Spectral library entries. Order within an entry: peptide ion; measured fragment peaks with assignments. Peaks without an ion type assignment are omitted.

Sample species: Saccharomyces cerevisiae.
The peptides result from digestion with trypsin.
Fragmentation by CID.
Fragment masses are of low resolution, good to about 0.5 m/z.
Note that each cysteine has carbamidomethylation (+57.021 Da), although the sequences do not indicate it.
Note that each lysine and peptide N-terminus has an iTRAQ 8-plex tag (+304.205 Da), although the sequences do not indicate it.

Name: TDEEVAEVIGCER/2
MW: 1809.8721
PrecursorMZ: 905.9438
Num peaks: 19
504.0 9 y4-NH3+
521.1 68 y4+ or b2+
634.0 9 y5+
650.1 17 b3+
733.3 34 y6+
751.4 9 a4+
779.3 30 b4+
860.3 14 b5-H2O+
862.3 14 y7+
878.3 22 b5+
897.0 19 p-H2O++
933.3 26 y8+
949.4 17 b6+
1032.5 33 y9+
1078.6 34 b7+
1161.5 13 y10+
1177.5 41 b8+
1290.6 100 y11+ or b9+
1405.5 12 y12+
Match confidence: 99%

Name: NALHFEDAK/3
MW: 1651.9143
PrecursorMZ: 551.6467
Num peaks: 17
370.6 100 b4++
444.3 43 b5++
451.2 50 y1+
457.2 6 y5++
490.2 11 b2+
508.8 71 b6++
522.5 50 y2+
525.8 29 y6++
566.2 65 b7++
601.9 36 b8++
603.4 77 b3+
637.2 53 y3+
638.2 7 y3+ iso1
740.7 14 b4+
766.5 50 y4+
913.5 34 y5+
914.4 7 y5+ iso1
Match confidence: 99%

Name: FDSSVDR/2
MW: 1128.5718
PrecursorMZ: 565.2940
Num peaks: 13
175.0 37 y1+
273.0 8 y2-NH3+ or y5-H2O++
389.0 6 y3+
452.2 23 b1+
545.1 15 y5-H2O+
556.2 51 p-H2O++
654.2 7 b3+
678.2 12 y6+
741.2 10 b4+
822.4 6 b5-H2O+
840.4 16 b5+
955.3 100 b6+
956.2 18 b6+ iso1
Match confidence: 95%

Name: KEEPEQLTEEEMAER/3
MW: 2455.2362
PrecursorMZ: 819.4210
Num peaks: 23
369.1 26 b1++
433.7 43 b2++
506.1 28 y4+
546.7 30 b4++
611.3 45 b5++
635.3 31 y5+
675.6 88 b6++
732.0 100 b7++
764.3 29 y6+
813.7 29 p-H2O+++
837.9 25 b9-H2O++
847.1 36 b9++
911.6 54 b10++
976.1 89 b11++
994.4 78 y8+
995.3 56 y8+ iso1
1041.8 29 b12++
1076.9 38 b13++
1107.4 46 y9+
1141.8 89 b14++
1235.5 32 y10+
1461.5 89 y12+
1462.5 87 y12+ iso1
Match confidence: 99%

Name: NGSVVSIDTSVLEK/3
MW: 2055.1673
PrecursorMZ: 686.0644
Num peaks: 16
451.2 39 y1+
452.1 4 y1+ iso1
562.2 4 y2-H2O+
580.3 35 y2+
581.3 3 y2+ iso1
589.3 8 b9++
623.8 16 b10-H2O++
662.4 3 b4+
673.4 100 b11-H2O++
675.3 8 y3-H2O+
693.3 33 y3+
694.4 4 y3+ iso1
738.9 65 b12++
792.4 5 y4+
803.5 39 b13++
961.4 3 b7+
Match confidence: 99%

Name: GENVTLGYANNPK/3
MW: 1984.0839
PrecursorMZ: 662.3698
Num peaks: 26
274.7 5 y2++
331.7 3 y3++
488.2 12 b7++
505.7 5 y6++
534.3 8 y7++
548.3 100 y2+
549.3 14 y2+ iso1
569.8 25 b8++
590.8 3 y8++
605.5 20 b9++
645.2 3 y3-NH3+
704.2 9 b4+
710.6 23 b11-H2O++
719.9 71 b11++
767.9 5 b12++
776.4 9 y4+
777.5 3 y4+ iso1
805.4 4 b5+
847.4 4 y5+
918.4 9 b6+
919.5 5 b6+ iso1
975.4 4 b7+
1138.5 4 b8+
1139.5 3 b8+ iso1
1163.6 3 y8-NH3+
1209.6 3 b9+
Match confidence: 99%